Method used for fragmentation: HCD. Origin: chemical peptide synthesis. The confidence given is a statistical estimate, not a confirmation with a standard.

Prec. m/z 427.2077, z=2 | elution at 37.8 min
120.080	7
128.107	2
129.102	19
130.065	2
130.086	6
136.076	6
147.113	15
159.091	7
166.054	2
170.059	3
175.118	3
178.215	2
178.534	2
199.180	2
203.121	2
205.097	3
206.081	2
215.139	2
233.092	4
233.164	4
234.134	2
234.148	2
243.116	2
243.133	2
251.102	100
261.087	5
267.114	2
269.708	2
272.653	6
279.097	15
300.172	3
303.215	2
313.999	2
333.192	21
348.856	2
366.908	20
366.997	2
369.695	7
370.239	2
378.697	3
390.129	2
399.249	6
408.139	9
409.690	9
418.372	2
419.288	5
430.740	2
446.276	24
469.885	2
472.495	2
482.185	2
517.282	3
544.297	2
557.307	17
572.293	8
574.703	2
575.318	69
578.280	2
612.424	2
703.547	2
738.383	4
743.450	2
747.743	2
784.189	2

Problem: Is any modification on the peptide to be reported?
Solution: No modifications to list.

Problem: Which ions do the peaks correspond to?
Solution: y1-H2O (129.102), y1-NH3 (130.086), Imm-Y (136.076), y1 (147.113), Imm-W (159.091), internal EL-CO (215.139), internal EL (243.133), a2 (251.102), b2-H2O (261.087), b2 (279.097), internal LW (300.172), y2 (333.192), y5++ (369.695), b3-H2O (390.129), b3 (408.139), y3 (446.276), y4-H2O (557.307), y4 (575.318), y5 (738.383)

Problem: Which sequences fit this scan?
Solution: DYELWK (confidence 0.98)

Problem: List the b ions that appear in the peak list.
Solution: b2 and b3.

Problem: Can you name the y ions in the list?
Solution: y1, y2, y3, y4 and y5.